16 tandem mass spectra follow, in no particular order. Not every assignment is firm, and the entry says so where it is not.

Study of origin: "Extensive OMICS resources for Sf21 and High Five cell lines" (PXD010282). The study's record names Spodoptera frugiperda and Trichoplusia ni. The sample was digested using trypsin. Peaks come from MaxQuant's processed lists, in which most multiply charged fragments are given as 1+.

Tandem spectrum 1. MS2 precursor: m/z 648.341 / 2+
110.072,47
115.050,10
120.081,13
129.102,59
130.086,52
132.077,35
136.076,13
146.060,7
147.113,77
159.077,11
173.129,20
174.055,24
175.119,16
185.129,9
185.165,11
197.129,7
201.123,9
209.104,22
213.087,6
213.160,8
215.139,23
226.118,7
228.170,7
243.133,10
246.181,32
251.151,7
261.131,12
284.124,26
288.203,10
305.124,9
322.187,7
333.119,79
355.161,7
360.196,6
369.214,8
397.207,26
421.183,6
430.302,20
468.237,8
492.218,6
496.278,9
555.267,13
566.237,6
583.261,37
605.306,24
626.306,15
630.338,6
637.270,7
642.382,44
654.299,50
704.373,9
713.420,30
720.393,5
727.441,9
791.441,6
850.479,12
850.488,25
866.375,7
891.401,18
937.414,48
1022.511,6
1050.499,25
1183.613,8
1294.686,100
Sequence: NW[Dioxidation]IHAPDALVK
Reliability: 90%
Backbone bonds with an ion: 8 of 10
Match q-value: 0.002
Order not shown by the fragments: N1-W2, P6-D7
Explained peaks: 333.12 [b2] | 147.11 [y1] | 129.10 [y1-H2O] | 130.09 [y1-NH3] | 654.30 [b5] | 937.41 [b8] | 110.07 [H immonium] | 642.38 [y6] | 583.26 [b4] | 246.18 [y2] | 713.42 [y7] | 284.12 [internal-APD] | 397.21 [internal-PDAL] | 1050.50 [b9] | 209.10 [internal-HA] | 430.30 [y4] | 626.31 [a5] | 555.27 [a4] | 850.48 [y8] | 185.17 [internal-LV-CO] | 185.13 [internal-AL] | 305.12 [a2] | 496.28 [internal-PDALV] | 213.16 [internal-LV] | 251.15 [internal-IH] | 322.19 [internal-IHA] | 866.38 [b7] | 355.16 [internal-APDA] | 637.27 [b5-NH3] | 228.17 [y2-H2O] | 566.24 [b4-NH3] | 1022.51 [a9] | 421.18 [internal-HAPD] | 213.09 [internal-PD]

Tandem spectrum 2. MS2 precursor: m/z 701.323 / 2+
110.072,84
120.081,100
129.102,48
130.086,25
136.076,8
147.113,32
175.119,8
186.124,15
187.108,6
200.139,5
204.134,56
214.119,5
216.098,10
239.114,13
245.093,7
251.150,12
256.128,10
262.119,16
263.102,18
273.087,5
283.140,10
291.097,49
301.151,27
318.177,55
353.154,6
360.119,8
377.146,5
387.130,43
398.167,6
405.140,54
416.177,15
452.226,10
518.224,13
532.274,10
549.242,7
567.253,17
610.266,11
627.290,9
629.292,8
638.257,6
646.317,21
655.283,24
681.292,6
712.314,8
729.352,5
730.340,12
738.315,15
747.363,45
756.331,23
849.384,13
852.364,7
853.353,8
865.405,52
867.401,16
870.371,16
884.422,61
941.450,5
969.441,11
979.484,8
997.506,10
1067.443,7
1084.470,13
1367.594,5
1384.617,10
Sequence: [Formyl]-DFNLHTNVDNGK
Reliability: 85%
Backbone bonds with an ion: 10 of 11
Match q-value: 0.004
Order not shown by the fragments: D1-F2
Explained peaks: 120.08 [F immonium] | 110.07 [H immonium] | 884.42 [y8] | 204.13 [y2] | 318.18 [y3] | 405.14 [b3] | 291.10 [b2] | 129.10 [y1-H2O] | 747.36 [y7] | 387.13 [b3-H2O] | 147.11 [y1] | 301.15 [y3-NH3] | 130.09 [y1-NH3] | 655.28 [b5] | 756.33 [b6] | 646.32 [y6] | 263.10 [a2] | 262.12 [internal-FN] | 867.40 [y8-NH3] | 870.37 [b7] | 186.12 [y2-H2O] | 738.32 [b6-H2O] | 416.18 [y4-NH3] | 239.11 [internal-HT] | 1084.47 [b9] | 518.22 [b4] | 730.34 [y7-NH3] | 251.15 [internal-LH] | 969.44 [b8] | 532.27 [y5] | 452.23 [internal-HTNV] | 216.10 [internal-TN] | 997.51 [y9] | 627.29 [a5] | 629.29 [y6-NH3] | 853.35 [b7-NH3] | 852.36 [b7-H2O] | 1067.44 [b9-NH3] | 638.26 [b5-NH3] | 353.15 [internal-HTN] | 187.11 [y2-NH3] | 377.15 [a3] | 214.12 [internal-NV] | 941.45 [a8] | 729.35 [y7-H2O] | 273.09 [b2-H2O]

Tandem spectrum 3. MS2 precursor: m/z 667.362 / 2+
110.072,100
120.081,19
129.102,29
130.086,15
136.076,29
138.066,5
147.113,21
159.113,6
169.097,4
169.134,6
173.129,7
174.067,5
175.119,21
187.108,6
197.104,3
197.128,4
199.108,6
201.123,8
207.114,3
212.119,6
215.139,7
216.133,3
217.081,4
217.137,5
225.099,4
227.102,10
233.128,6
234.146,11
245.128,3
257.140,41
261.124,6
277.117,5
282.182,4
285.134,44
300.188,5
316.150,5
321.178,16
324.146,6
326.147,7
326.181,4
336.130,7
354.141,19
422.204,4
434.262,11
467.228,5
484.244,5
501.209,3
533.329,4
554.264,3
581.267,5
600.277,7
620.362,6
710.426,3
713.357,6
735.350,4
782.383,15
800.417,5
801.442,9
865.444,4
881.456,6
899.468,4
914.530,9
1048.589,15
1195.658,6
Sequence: HFSEVLSVLSSK as its M+1 isotope
Reliability: 99%
Backbone bonds with an ion: 10 of 11
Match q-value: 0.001
Order not shown by the fragments: S3-E4
Explained peaks: 110.07 [H immonium] | 285.13 [b2] | 257.14 [a2] | 129.10 [y1-H2O] | 147.11 [y1] | 120.08 [F immonium] | 321.18 [y3] | 782.38 [b7-H2O] | 130.09 [y1-NH3] | 1048.59 [y10] | 434.26 [y4] | 234.15 [y2] | 201.12 [internal-LS] | 600.28 [b5] | 173.13 [internal-LS-CO] | 620.36 [y6] | 881.46 [b8-H2O] | 187.11 [internal-SV] | 159.11 [internal-SV-CO] | 1195.66 [y11] | 713.36 [b6] | 316.15 [internal-SEV] | 217.08 [internal-SE] | 533.33 [y5] | 899.47 [b8] | 169.10 [internal-SV-H2O] | 216.13 [y2-H2O] | 501.21 [b4]

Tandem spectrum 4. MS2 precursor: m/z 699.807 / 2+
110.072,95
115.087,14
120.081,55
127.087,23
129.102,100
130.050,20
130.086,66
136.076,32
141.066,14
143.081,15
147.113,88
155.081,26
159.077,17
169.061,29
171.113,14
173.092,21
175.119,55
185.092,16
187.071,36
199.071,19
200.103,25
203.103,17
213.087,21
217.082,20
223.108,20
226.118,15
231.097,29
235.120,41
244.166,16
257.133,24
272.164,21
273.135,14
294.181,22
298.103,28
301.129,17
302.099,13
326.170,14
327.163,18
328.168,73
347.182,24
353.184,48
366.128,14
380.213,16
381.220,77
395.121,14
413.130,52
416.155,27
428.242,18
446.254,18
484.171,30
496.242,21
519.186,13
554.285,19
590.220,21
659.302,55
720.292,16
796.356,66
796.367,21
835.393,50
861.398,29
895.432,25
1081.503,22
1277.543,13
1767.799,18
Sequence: EGEDAVHYDSFK as its M+2 isotope
Reliability: 99%
Backbone bonds with an ion: 9 of 11
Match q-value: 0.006
Order not shown by the fragments: E1-G2, D4-A5
Explained peaks: 129.10 [y1-H2O] | 110.07 [H immonium] | 147.11 [y1] | 381.22 [y3] | 130.09 [y1-NH3] | 120.08 [F immonium] | 659.30 [y5] | 413.13 [b4-H2O] | 187.07 [b2] | 136.08 [Y immonium] | 484.17 [b5-H2O] | 169.06 [b2-H2O] | 298.10 [b3-H2O] | 416.16 [internal-HYD] | 895.43 [y7] | 294.18 [y2] | 1081.50 [y9] | 496.24 [y4] | 796.37 [y6] | 159.08 [a2] | 301.13 [internal-HY] | 720.29 [b7-H2O] | 366.13 [internal-YDS] | 171.11 [internal-AV] | 273.14 [internal-HY-CO] | 302.10 [internal-GED]

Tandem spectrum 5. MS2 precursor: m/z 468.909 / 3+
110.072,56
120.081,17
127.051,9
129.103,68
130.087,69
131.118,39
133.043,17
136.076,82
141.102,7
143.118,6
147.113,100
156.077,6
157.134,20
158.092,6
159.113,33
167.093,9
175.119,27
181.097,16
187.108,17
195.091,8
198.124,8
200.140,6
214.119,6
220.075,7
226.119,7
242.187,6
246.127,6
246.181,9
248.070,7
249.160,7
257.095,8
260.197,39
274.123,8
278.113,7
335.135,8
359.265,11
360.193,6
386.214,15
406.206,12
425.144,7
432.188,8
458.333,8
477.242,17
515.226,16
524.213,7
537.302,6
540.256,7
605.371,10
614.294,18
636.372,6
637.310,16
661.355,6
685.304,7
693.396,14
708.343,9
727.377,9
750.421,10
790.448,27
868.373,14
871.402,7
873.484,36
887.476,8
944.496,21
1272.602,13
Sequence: LC[Carbamidomethyl]SVGHNVNYIK as its M+1 isotope
Reliability: 99%
Backbone bonds with an ion: 8 of 11
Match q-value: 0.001
Order not shown by the fragments: L1-C2, S3-V4, N9-Y10
Explained peaks: 147.11 [y1] | 136.08 [Y immonium] | 130.09 [y1-NH3] | 129.10 [y1-H2O] | 110.07 [H immonium] | 260.20 [y2] | 159.11 [internal-SV-CO] | 944.50 [y8] | 133.04 [C(cam) immonium] | 187.11 [internal-SV] | 637.31 [y11-NH3(2+)] | 750.42 [y6] | 887.48 [y7] | 274.12 [b2] | 278.11 [internal-NY] | 248.07 [internal-C[Carbamidomethyl]S] | 220.08 [internal-C[Carbamidomethyl]S-CO] | 537.30 [y4] | 242.19 [y2-H2O] | 246.13 [a2] | 636.37 [y5] | 214.12 [internal-NV]

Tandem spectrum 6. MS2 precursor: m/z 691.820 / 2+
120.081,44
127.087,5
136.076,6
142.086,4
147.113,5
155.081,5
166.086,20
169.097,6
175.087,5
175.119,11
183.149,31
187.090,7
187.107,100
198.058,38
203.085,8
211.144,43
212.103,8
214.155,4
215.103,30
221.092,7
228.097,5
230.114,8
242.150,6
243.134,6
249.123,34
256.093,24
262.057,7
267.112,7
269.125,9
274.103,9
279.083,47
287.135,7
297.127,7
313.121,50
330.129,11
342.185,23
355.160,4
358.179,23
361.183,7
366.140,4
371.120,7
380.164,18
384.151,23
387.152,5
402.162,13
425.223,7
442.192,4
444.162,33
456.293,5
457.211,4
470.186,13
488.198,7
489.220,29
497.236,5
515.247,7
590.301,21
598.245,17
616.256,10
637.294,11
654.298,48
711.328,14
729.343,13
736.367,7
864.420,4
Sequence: DVDGTQIPIMM[Oxidation]F
Reliability: 90%
Alternative assignments: DVDGTQIPIM[Oxidation]MF (confidence 10%)
Backbone bonds with an ion: 9 of 11
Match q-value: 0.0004
Order not shown by the fragments: D1-V2, P8-I9
Explained peaks, taking the likeliest candidate: 187.11 [a2] | 313.12 [y2] | 654.30 [y5] | 279.08 [internal-MM[Oxidation]] | 120.08 [F immonium] | 211.14 [internal-IP] | 249.12 [y2-CH4SO] | 444.16 [y3] | 183.15 [internal-IP-CO] | 215.10 [b2] | 489.22 [internal-PIMM[Oxidation]] | 256.09 [internal-DGT-H2O] | 342.19 [internal-PIM] | 590.30 [y5-CH4SO] | 166.09 [y1] | 380.16 [y3-CH4SO] | 598.25 [b6-H2O] | 711.33 [b7-H2O] | 470.19 [b5-H2O] | 729.34 [b7] | 402.16 [internal-DGTQ] | 330.13 [b3] | 616.26 [b6] | 274.10 [internal-DGT] | 269.13 [internal-GTQ-H2O] | 230.11 [internal-TQ] | 212.10 [internal-TQ-H2O] | 488.20 [b5] | 287.14 [internal-GTQ] | 242.15 [internal-QI] | 387.15 [b4] | 214.16 [internal-QI-CO]

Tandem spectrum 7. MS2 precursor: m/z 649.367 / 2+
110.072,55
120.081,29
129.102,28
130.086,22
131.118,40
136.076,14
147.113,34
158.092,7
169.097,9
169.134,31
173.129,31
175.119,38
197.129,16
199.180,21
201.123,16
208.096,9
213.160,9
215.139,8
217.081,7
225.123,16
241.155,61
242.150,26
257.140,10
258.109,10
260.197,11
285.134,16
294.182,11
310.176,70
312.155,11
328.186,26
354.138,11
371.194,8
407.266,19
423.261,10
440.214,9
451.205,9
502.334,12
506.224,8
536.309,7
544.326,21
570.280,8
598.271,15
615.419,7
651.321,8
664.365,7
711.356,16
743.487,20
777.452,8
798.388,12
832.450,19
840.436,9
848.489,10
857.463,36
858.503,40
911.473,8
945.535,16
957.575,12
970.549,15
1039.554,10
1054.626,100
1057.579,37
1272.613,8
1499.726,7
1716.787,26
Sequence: [Formyl]-IVSLNAQHFLK
Reliability: 85%
Backbone bonds with an ion: 7 of 10
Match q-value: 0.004
Order not shown by the fragments: I1-V2, N5-Q7
Explained peaks: 310.18 [b3-H2O] | 241.16 [b2] | 110.07 [H immonium] | 1057.58 [y9] | 857.46 [y7] | 147.11 [y1] | 120.08 [F immonium] | 129.10 [y1-H2O] | 328.19 [b3] | 130.09 [y1-NH3] | 544.33 [y4] | 407.27 [y3] | 970.55 [y8] | 260.20 [y2] | 423.26 [b4-H2O] | 451.21 [internal-NAQH] | 840.44 [y7-NH3] | 213.16 [a2]

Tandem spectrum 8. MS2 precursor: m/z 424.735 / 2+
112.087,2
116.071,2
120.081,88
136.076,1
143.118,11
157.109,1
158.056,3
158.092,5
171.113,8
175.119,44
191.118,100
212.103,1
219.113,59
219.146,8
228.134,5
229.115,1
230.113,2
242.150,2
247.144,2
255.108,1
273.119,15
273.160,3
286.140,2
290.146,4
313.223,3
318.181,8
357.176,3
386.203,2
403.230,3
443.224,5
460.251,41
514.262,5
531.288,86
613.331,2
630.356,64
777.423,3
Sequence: AFVAGIDR
Reliability: 99%
Backbone bonds with an ion: 7 of 7
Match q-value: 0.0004
Order not shown by the fragments: none
Explained peaks: 191.12 [a2] | 120.08 [F immonium] | 531.29 [y5] | 630.36 [y6] | 219.11 [b2] | 175.12 [y1] | 460.25 [y4] | 273.12 [y2-NH3] | 143.12 [internal-VA-CO] | 318.18 [b3] | 171.11 [internal-VA] | 514.26 [y5-NH3] | 228.13 [internal-VAG] | 158.09 [y1-NH3] | 443.22 [y4-NH3] | 290.15 [y2] | 403.23 [y3] | 777.42 [y7] | 357.18 [internal-AGID] | 112.09 [R-NH3 immonium] | 613.33 [y6-NH3] | 247.14 [internal-FV] | 286.14 [internal-GID] | 242.15 [internal-AGI] | 386.20 [y3-NH3] | 157.11 [y1-H2O]

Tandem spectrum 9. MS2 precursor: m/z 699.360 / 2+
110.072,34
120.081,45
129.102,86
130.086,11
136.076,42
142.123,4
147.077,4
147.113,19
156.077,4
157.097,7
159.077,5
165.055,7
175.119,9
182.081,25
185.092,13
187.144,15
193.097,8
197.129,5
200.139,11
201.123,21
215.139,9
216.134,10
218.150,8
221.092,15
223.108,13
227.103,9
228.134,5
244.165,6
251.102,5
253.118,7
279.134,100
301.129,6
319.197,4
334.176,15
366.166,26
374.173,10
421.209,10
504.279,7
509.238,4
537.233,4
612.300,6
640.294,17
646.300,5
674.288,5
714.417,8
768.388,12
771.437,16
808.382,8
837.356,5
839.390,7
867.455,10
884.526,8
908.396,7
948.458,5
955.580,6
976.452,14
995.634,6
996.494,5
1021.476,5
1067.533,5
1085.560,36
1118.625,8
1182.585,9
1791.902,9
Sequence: LTDAEVSYETLR as its M+1 isotope
Reliability: 80%
Explained peaks: 136.08 [Y immonium] | 187.14 [a2] | 768.39 [y6] | 867.46 [y7] | 175.12 [y1] | 215.14 [b2] | 197.13 [b2-H2O] | 996.49 [y8] | 1067.53 [y9]

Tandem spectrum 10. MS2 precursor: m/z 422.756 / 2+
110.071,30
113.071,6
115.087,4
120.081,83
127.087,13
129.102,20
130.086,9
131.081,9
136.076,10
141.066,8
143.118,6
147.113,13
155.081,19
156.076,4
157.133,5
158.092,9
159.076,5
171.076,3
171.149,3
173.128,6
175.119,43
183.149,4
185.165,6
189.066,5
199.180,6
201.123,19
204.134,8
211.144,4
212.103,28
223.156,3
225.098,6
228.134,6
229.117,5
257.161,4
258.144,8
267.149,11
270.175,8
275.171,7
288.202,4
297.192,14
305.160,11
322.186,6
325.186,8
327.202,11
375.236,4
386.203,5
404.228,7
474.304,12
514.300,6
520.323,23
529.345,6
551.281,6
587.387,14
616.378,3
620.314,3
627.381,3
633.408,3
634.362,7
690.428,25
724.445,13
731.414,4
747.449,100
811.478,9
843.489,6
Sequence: PGGLVVFR
Reliability: 99%
Backbone bonds with an ion: 6 of 7
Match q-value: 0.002
Order not shown by the fragments: none
Explained peaks: 747.45 [y7] | 120.08 [F immonium] | 175.12 [y1] | 212.10 [b3] | 690.43 [y6] | 520.32 [y4] | 155.08 [b2] | 297.19 [a4] | 127.09 [a2] | 305.16 [y2-NH3] | 327.20 [internal-GGLV] | 158.09 [y1-NH3] | 325.19 [b4] | 404.23 [y3-NH3] | 228.13 [internal-GGL] | 322.19 [y2] | 633.41 [y5] | 616.38 [y5-NH3]

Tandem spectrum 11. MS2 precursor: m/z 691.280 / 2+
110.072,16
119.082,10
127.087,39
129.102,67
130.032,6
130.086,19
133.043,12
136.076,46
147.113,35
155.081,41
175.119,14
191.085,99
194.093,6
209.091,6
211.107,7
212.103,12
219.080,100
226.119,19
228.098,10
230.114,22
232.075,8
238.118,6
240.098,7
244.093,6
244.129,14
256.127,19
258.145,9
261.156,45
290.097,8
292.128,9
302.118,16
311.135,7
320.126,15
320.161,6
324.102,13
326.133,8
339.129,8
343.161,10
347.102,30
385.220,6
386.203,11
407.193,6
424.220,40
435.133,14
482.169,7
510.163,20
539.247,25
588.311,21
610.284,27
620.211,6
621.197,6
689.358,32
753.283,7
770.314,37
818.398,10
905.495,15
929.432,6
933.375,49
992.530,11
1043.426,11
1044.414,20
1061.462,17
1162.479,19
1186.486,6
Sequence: M[Oxidation]ATQYC[Carbamidomethyl]ADYNK as its M+1 isotope
Reliability: 99%
Backbone bonds with an ion: 9 of 10
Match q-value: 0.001
Order not shown by the fragments: M1-A2
Explained peaks: 219.08 [b2] | 191.09 [a2] | 129.10 [y1-H2O] | 933.38 [y7] | 136.08 [Y immonium] | 261.16 [y2] | 155.08 [b2-CH4SO] | 424.22 [y3] | 770.31 [y6] | 147.11 [y1] | 347.10 [internal-C[Carbamidomethyl]AD] | 610.28 [y5] | 539.25 [y4] | 230.11 [internal-TQ] | 1044.41 [y8-NH3] | 510.16 [internal-YC[Carbamidomethyl]AD] | 1162.48 [y9] | 130.09 [y1-NH3] | 256.13 [b3-CH4SO] | 302.12 [b3-H2O] | 320.13 [b3] | 244.13 [y2-NH3] | 324.10 [internal-YC[Carbamidomethyl]] | 212.10 [internal-TQ-H2O] | 133.04 [C(cam) immonium] | 1043.43 [y8-H2O] | 292.13 [internal-QY] | 232.08 [internal-C[Carbamidomethyl]A] | 407.19 [y3-NH3]

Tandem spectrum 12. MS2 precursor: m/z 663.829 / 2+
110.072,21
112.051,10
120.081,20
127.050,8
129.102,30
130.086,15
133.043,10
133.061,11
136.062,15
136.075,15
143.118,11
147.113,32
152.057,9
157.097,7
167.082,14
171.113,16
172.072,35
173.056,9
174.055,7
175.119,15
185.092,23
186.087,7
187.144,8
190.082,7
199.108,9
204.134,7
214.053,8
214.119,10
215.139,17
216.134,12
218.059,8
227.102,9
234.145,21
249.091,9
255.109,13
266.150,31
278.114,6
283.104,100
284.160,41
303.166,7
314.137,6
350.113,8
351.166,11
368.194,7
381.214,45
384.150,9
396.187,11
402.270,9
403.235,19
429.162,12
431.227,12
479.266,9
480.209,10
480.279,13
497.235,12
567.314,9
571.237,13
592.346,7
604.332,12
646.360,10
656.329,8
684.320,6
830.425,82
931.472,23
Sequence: D[Dehydrated]GQITPESDAALK
Reliability: 75%
Explained peaks: 283.10 [b3] | 830.43 [y8] | 147.11 [y1] | 129.10 [y1-H2O] | 931.47 [y9] | 130.09 [y1-NH3] | 571.24 [internal-PESDAA] | 255.11 [a3] | 497.24 [b5] | 604.33 [y6] | 429.16 [internal-PESD] | 396.19 [b4] | 480.21 [b5-NH3] | 402.27 [y4] | 127.05 [a2] | 368.19 [a4] | 314.14 [internal-PES]

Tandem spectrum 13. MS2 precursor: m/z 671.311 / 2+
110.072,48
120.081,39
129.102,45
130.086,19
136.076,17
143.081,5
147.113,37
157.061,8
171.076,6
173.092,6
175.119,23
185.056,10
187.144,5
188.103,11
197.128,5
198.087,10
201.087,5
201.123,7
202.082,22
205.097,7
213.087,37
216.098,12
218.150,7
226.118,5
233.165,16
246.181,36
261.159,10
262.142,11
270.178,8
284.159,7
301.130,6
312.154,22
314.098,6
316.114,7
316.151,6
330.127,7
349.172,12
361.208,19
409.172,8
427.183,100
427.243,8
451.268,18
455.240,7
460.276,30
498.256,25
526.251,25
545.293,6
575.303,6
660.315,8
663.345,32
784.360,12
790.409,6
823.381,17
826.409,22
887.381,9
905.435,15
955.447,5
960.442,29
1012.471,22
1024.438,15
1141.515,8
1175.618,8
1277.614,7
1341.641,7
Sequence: FGIHYDM[Oxidation]LSDK
Reliability: 90%
Backbone bonds with an ion: 6 of 10
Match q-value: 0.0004
Order not shown by the fragments: F1-G2, Y5-L8
Explained peaks: 110.07 [H immonium] | 129.10 [y1-H2O] | 120.08 [F immonium] | 147.11 [y1] | 960.44 [y8-CH4SO] | 130.09 [y1-NH3] | 136.08 [Y immonium] | 823.38 [y7-CH4SO] | 1024.44 [y8] | 349.17 [y3] | 262.14 [y2] | 887.38 [y7] | 427.24 [a4] | 660.32 [y6-CH4SO] | 455.24 [b4] | 205.10 [b2] | 316.15 [internal-LSD] | 545.29 [y5-CH4SO]

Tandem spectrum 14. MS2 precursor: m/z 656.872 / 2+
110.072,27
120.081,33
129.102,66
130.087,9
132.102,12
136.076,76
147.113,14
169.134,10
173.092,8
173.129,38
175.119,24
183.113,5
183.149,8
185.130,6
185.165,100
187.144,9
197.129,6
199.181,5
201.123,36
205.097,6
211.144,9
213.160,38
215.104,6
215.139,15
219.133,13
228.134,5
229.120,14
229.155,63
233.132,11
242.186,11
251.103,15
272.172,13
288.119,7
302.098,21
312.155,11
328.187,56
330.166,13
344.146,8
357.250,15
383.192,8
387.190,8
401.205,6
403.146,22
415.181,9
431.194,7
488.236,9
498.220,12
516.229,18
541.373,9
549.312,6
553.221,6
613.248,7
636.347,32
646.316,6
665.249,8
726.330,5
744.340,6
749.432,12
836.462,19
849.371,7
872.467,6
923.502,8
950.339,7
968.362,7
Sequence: LVDLTADDLKPL
Reliability: 99%
Backbone bonds with an ion: 6 of 11
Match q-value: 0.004
Order not shown by the fragments: L1-V2, T5-L9
Explained peaks: 185.17 [a2] | 229.16 [y2] | 328.19 [b3] | 213.16 [b2] | 403.15 [internal-TADD] | 302.10 [internal-ADD] | 357.25 [y3] | 330.17 [internal-DLT] | 132.10 [y1] | 312.16 [internal-DLT-H2O] | 415.18 [internal-ADDL] | 211.14 [y2-H2O] | 344.15 [internal-DDL] | 288.12 [internal-TAD] | 872.47 [y8] | 401.21 [internal-DLTA]

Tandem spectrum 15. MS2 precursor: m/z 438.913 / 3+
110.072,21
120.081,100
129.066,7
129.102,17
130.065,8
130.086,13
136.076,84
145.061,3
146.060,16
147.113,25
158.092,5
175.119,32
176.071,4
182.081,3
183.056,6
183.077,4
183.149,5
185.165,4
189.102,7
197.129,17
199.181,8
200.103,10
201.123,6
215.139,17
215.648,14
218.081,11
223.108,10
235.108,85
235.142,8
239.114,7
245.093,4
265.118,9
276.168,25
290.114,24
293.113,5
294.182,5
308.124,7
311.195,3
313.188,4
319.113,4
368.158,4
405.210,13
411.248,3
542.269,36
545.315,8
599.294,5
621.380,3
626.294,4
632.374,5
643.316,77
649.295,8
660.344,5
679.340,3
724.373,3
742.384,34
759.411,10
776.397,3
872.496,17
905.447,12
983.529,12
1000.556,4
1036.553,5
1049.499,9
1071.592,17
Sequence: EIAQLVDDVRR as its M+1 isotope
Reliability: 99%
Backbone bonds with an ion: 8 of 10
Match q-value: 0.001
Order not shown by the fragments: E1-I2, V9-R10
Explained peaks: 643.32 [y5-NH3] | 742.38 [y6-NH3] | 175.12 [y1] | 215.14 [a2] | 1071.59 [y9] | 872.50 [y7] | 215.65 [y3(2+)] | 983.53 [y8-NH3] | 759.41 [y6] | 545.32 [y4] | 660.34 [y5] | 158.09 [y1-NH3] | 1000.56 [y8] | 313.19 [internal-IAQ]

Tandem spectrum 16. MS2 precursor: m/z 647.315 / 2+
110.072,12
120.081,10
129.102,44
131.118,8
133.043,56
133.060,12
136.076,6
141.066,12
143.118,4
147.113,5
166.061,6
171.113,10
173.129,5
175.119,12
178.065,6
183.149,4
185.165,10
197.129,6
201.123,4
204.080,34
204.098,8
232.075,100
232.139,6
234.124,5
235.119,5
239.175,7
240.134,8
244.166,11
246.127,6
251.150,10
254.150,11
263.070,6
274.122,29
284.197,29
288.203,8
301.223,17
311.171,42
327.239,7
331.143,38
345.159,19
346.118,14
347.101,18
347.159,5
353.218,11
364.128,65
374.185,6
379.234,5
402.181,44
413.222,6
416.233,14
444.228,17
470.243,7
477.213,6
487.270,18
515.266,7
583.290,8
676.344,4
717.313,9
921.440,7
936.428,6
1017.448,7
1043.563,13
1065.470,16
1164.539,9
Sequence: KVEMELEQMR as its M+1 isotope
Reliability: 80%
Explained peaks: 1065.47 [y8] | 175.12 [y1] | 1164.54 [y9] | 470.24 [b4-H2O] | 936.43 [y7] | 676.34 [y5]